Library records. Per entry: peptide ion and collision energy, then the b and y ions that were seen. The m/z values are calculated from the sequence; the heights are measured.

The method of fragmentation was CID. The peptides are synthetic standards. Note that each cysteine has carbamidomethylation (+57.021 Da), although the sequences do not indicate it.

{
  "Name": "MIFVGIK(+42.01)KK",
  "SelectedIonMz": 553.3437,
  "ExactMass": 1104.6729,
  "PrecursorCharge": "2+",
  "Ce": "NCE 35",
  "mz_array": [245.132,275.208,308.213,357.747,392.200,431.281,445.313,480.291,487.823,491.269,558.397,615.419,661.374,714.487,831.480,861.556,959.575,974.640],
  "intensity_array": [29,4,3,3,34,85,14,4,22,7,4,84,3,41,6,100,8,6],
  "annotation": ["b2","y2","y5(2+)","y6(2+)","b3","y7(2+)","y3","b8(2+)","y8(2+)","b4","y4","y5","b6","y6","b7","y7","b8","y8"]
}

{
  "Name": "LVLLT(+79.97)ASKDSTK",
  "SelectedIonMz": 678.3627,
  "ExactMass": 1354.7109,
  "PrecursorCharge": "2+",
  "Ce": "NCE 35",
  "mz_array": [213.160,248.160,326.244,335.193,368.695,439.328,450.219,453.757,459.202,515.744,554.786,572.286,578.314,605.310,620.342,621.821,665.346,691.379,736.384,778.411,906.506,917.398,1021.533,1030.482,1108.565,1143.566,1209.613],
  "intensity_array": [22,4,35,30,3,8,20,2,5,9,21,100,27,3,50,35,42,3,74,2,10,29,25,19,6,16,8],
  "annotation": ["b2","y2","b3","y3","y7(2+)","b4","y4","b8(2+)","y8(2+)","y9(2+)","b10(2+)","y10(2+)","y5","b11(2+)","b5","y11(2+)","y6","b6","y7","b7","b8","y8","b9","y9","b10","y10","b11"]
}

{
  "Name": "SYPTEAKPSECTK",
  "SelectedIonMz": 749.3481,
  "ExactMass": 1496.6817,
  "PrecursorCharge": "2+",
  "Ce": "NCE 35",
  "mz_array": [251.103,408.191,525.250,575.774,578.246,624.266,649.283,705.832,721.319,777.378,849.413,920.451,1049.493,1090.505,1150.541,1247.594,1351.583],
  "intensity_array": [1,3,2,3,3,100,3,5,44,2,12,18,5,3,4,10,1],
  "annotation": ["b2","y3","y9(2+)","y10(2+)","b5","y5","b6","y12(2+)","y6","b7","y7","y8","y9","b10","y10","y11","b12"]
}